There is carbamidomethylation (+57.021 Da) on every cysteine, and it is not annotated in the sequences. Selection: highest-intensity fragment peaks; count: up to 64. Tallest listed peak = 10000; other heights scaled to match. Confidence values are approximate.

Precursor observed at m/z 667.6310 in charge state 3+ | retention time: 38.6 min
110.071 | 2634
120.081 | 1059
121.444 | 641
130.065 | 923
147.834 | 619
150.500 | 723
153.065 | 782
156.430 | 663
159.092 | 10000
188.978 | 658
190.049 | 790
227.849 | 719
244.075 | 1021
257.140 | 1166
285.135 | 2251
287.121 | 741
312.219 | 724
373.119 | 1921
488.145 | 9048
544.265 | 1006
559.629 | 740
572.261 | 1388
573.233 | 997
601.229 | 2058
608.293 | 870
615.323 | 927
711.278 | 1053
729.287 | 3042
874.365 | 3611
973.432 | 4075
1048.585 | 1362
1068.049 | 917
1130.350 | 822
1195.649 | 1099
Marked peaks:
y4+: 572.261
y7+ +GNM: 874.365
y8+ +V: 973.432
b2+ +(+26)-CG: 244.075
b3+ +E: 373.119
b4+ +D: 488.145
b5+ +L: 601.229
b6+ +Q: 729.287
b6-H2O+: 711.278
a5+: 573.233
immonium H: 110.071
immonium W: 159.092
Likeliest peptide: (+26)-CGEDLQWLVGNMHCQK (90%)
Calculated mass: 1999.8703 Da
Matched intensity: 67%
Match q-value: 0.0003
Measured neutral mass: 1999.871 Da
Residues the ladder does not order: C1-G2, W7-L8, G10-M12, H13-K16

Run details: The proteins were cleaved with trypsin. Measured on Q Exactive.